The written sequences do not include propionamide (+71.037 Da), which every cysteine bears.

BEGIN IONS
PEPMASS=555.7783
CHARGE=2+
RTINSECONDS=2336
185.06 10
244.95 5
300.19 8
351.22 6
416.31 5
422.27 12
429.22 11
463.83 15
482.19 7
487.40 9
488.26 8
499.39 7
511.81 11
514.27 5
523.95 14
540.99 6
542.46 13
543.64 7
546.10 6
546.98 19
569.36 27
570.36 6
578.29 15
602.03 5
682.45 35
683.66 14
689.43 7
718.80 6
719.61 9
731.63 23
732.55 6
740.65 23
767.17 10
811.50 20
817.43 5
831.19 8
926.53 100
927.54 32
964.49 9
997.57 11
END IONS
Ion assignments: 185.06 [b2], 300.19 [b3], 351.22 [y3], 422.27 [y4], 429.22 [b4], 463.83 [y8^2], 499.39 [y9^2], 514.27 [a5], 542.46 [b5], 546.98 [precursor-H2O^2], 569.36 [y5], 570.36 [y5 isotope], 682.45 [y6], 689.43 [b6], 811.50 [y7], 817.43 [b8], 926.53 [y8], 927.54 [y8 isotope], 964.49 [b9], 997.57 [y9]
Potential peptides:
1. LADEIM(ox)AGFK: very strong, 99%
Mods: oxidation on M6
Mass error: -0.6 ppm
Cleavages seen: 9 of 9
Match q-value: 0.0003

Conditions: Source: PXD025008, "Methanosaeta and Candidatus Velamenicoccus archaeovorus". Sample details: run type: fraction series; organism: Methanosaeta and Candidatus Velamenicoccus archaeovorus (enrichment culture); material: cells; medium: methanogenic medium with limonene as carbon source; extract: 10 000 S pellet (10kS cells); fraction: gel slice 10. Digestion protease: trypsin. Acquisition: CID on LTQ Orbitrap Velos. Fragment m/z values are accurate only to about 0.5.